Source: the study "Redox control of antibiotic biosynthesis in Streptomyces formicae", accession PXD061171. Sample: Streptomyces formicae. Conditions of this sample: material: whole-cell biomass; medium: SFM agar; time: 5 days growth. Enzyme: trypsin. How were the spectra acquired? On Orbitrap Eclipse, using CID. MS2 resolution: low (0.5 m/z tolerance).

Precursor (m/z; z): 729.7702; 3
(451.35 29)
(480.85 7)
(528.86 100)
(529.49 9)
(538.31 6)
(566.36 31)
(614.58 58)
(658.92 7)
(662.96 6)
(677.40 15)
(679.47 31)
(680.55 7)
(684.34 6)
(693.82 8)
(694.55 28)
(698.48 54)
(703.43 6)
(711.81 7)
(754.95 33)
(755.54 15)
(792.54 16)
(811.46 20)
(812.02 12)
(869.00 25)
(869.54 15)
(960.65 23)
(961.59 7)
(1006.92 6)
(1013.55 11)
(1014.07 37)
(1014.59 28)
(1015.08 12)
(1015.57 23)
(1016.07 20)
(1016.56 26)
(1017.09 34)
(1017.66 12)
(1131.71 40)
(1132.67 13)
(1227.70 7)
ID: [+304.2071]-K[+304.2071]FGDGNPALLDK[+304.2071] [0.99]
Formula: C81[13C]21H166N18[15N]6O27
Error: +0.3 ppm
Bond coverage: 8 of 11
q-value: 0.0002
Source protein: Oligopeptide ABC transporter, periplasmic oligopeptide-binding protein OppA (KY5_5861c, A0A291QGP2)
Organism: Streptomyces formicae
Order taken from the database: K1-D4
Matched peaks:
m/z 451.35: y1
m/z 480.85: y6++
m/z 528.86: b4++
m/z 538.31: y7++
m/z 566.36: y2
m/z 614.58: b6++
m/z 662.96: b7++
m/z 679.47: y3
m/z 680.55: y3 isotope
m/z 698.48: b8++
m/z 754.95: b9++
m/z 792.54: y4
m/z 811.46: b10++
m/z 869.00: b11++
m/z 960.65: y6
m/z 961.59: y6 isotope
m/z 1131.71: y8
m/z 1132.67: y8 isotope
m/z 1227.70: b6